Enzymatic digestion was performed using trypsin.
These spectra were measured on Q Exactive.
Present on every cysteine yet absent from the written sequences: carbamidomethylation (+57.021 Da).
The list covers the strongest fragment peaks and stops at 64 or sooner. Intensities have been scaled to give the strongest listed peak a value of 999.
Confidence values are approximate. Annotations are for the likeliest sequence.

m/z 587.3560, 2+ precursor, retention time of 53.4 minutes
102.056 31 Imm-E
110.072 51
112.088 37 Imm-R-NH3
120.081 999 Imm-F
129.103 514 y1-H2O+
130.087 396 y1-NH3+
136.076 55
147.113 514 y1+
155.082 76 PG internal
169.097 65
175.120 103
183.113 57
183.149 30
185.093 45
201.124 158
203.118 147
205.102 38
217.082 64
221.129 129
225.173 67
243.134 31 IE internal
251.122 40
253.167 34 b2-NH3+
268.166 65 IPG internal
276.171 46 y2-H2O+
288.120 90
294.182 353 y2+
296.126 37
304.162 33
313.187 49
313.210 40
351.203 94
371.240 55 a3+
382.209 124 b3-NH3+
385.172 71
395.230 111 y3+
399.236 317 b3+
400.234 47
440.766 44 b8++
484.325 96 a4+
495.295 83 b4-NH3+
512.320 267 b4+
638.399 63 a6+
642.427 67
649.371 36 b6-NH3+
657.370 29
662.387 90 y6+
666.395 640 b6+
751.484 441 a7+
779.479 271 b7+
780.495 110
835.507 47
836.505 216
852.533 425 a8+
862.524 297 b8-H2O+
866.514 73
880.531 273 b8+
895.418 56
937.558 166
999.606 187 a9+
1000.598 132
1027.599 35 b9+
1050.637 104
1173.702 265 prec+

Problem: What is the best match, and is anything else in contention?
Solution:
#1 RIEIPGLTFK [0.90]
#2 RIELPGLTFK [0.10]
The I/L forms fit the peaks equally well.

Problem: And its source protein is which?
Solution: Large ribosomal subunit protein bL9 (rplI, A0A0B7GV99, Treponema phagedenis), residues 113 to 122; number of other genes with the same peptide: 1.